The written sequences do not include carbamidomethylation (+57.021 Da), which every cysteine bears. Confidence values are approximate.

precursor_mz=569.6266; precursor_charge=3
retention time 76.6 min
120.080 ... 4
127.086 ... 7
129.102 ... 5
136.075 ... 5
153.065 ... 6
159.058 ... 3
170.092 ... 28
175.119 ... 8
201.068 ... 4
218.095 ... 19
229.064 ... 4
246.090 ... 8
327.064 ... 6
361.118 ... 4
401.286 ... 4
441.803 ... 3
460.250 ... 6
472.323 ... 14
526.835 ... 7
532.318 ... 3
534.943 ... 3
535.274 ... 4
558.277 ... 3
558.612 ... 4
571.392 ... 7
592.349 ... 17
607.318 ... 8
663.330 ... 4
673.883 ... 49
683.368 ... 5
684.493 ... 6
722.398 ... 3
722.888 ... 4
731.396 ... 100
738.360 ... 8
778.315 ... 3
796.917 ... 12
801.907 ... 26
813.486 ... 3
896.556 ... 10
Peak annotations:
mz,ion
175.119,y1 +R
401.286,y3 +LL
472.323,y4 +A
571.392,y5 +V
896.556,y8 +PDI
526.835,y9++ +R
592.349,y10++ +M
673.883,y11++ +Y
731.396,y12++ +D
796.917,y13++ +M
246.090,b2 +NM
361.118,b3 +D
722.398,y12-H2O++
722.888,y12-NH3++
229.064,b2-NH3
218.095,a2
136.075,imm. Y
Peptide: NMDYMRPDIVALLR (prob. 99%)
Precursor error: -3.8 ppm
Explained intensity: 65%
Backbone bonds with an ion: 10 of 13
Protein's organism: Homo sapiens
Precursor neutral mass: 1705.858 Da
Order not shown by the fragments: P7-I9

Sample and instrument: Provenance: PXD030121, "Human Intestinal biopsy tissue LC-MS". The biological source of the sample is Homo sapiens. Peptides were produced with trypsin as the protease. Fragment spectra were generated by HCD and measured on Orbitrap Exploris 480.